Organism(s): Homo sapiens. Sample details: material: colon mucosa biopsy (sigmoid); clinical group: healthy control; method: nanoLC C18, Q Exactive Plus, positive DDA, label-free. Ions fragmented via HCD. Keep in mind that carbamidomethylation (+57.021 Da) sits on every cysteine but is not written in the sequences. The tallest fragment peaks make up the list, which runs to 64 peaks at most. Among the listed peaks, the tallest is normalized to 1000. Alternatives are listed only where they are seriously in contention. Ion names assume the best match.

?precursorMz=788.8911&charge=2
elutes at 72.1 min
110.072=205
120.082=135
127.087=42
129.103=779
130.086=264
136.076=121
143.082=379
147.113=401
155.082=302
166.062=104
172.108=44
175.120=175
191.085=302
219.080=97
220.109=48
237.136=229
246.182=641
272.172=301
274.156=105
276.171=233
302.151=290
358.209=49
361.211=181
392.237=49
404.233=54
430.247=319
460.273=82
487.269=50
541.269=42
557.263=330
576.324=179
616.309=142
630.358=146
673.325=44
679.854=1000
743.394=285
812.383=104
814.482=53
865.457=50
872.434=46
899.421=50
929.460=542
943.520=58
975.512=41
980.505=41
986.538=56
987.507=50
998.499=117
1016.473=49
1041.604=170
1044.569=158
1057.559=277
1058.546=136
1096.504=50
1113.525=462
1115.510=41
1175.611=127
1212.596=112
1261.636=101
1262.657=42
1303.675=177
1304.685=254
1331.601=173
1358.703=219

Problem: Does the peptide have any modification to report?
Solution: Modifications to report: none.

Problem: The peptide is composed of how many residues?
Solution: Length: 15 residues.

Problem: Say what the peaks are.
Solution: F immonium at 120.082 | y1-18 at 129.103 | y1-17 at 130.086 | y1 at 147.113 | a2 at 191.085 | b2 at 219.080 | y2 at 246.182 | int(PGF) at 302.151 | y3 at 361.211 | int(PGFK) at 430.247 | y4 at 460.273 | int(PGFKG) at 487.269 | int(PGFKGE) at 616.309 | y13^2 at 679.854 | y7 at 743.394 | y8 at 872.434 | y9 at 929.460 | y10 at 1057.559 | y12 at 1261.636 | b13 at 1331.601 | y13 at 1358.703

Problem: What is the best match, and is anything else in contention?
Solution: SMPGFKGEGPEVDVK (confidence 0.99)

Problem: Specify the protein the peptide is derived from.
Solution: Neuroblast differentiation-associated protein AHNAK (AHNAK, Q09666), residues 1391 to 1405.

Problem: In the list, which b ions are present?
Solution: b2 and b13.

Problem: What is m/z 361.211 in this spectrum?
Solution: The peak at m/z 361.211 is assigned to y3, which represents the last 3 residues (DVK), charge 1+.

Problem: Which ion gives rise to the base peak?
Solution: mz=679.854; ion=y13^2; description=the last 13 residues (PGFKGEGPEVDVK), charge 2+